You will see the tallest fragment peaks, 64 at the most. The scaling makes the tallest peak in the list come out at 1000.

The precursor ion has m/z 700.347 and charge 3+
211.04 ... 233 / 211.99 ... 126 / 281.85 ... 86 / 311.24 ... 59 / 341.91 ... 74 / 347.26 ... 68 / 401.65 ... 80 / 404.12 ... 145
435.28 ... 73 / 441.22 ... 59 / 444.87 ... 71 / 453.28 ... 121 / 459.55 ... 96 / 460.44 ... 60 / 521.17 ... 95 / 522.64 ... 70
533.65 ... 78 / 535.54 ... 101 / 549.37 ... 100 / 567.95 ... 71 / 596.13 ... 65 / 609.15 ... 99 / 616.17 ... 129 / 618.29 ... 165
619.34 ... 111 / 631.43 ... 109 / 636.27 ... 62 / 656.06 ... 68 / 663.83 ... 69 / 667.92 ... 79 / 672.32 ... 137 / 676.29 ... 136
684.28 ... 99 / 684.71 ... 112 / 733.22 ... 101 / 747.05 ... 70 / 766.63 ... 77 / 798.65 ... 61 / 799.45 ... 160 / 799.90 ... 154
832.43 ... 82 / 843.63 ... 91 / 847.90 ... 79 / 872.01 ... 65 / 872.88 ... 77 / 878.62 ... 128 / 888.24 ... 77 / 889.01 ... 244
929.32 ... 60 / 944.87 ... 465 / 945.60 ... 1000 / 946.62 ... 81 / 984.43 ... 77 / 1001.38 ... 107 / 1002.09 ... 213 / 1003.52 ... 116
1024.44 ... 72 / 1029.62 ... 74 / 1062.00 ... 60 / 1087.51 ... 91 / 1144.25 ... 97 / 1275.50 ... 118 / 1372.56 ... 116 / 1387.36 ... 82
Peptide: PLLEDLDRDAEVDDVWAK 99%
Cleavages seen: 9 of 17; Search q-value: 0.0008; Observed mass: 2098.019 Da
Identified fragments: 211.04 is b2, 404.12 is y3, 453.28 is b4, 618.29 is y5, 667.92 is y17+++, 684.28 is b12++, 733.22 is y6, 798.65 is b14++, 832.43 is y7, 888.24 is y15++, 944.87 is y16++, 1001.38 is y17++

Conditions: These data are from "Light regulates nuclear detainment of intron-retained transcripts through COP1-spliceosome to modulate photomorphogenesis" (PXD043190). The specimen is from Arabidopsis thaliana. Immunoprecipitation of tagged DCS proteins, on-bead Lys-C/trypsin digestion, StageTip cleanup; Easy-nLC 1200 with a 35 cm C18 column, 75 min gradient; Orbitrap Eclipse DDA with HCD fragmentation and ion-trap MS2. Sample details: genotype: DCS6 overexpression (YFP tag); treatment: immunoprecipitation bait DCS6 (YFP tag). Cleaved with trypsin. Fragmentation: HCD. The fragment scans are low resolution (about ±0.5 m/z).